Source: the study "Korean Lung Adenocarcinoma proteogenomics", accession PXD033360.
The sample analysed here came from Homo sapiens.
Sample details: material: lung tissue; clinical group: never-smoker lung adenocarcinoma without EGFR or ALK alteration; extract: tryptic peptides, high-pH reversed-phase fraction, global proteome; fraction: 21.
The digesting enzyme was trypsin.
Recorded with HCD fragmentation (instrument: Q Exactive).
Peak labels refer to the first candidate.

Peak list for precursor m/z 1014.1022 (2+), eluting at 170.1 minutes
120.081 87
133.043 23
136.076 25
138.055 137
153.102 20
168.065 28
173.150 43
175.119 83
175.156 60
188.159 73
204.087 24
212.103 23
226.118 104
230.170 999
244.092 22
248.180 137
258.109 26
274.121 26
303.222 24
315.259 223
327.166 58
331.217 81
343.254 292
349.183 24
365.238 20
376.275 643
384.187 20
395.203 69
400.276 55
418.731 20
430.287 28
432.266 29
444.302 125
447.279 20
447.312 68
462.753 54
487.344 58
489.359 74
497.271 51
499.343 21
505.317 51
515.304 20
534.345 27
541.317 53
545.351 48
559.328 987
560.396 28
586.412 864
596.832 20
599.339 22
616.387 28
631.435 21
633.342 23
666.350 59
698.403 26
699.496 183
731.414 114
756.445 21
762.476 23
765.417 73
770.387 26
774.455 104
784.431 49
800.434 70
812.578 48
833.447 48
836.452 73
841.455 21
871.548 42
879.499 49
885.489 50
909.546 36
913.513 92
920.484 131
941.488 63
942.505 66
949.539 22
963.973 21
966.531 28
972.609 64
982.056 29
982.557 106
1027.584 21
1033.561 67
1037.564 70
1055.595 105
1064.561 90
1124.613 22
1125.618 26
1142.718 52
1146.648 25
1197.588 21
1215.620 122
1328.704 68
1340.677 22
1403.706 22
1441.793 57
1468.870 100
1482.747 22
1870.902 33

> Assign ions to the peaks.
133.043 -> immonium C(cam), 226.118 -> internal PQ, 230.170 -> cleaved tag, 274.121 -> internal LC[+57.0215], 315.259 -> a(1), 327.166 -> internal PQT, 343.254 -> b(1), 376.275 -> y(1), 384.187 -> internal PQTG, 444.302 -> b(2), 489.359 -> y(2), 497.271 -> internal PQTGL, 541.317 -> b(3)-H2O, 559.328 -> b(3), 586.412 -> y(3), 699.496 -> y(4), 756.445 -> a(5), 784.431 -> b(5), 812.578 -> y(5), 885.489 -> b(6), 942.505 -> b(7), 972.609 -> y(6), 1055.595 -> b(8), 1142.718 -> y(8), 1215.620 -> b(9), 1328.704 -> b(10), 1441.793 -> b(11), 1468.870 -> y(11)

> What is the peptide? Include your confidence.
[+229.1629]-ITDPQTGLC[+57.0215]LLPLK[+229.1629] (confidence 0.99)

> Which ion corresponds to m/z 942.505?
At m/z 942.505 the ion is b(7), which denotes the first 7 residues (ITDPQTG), charge 1+.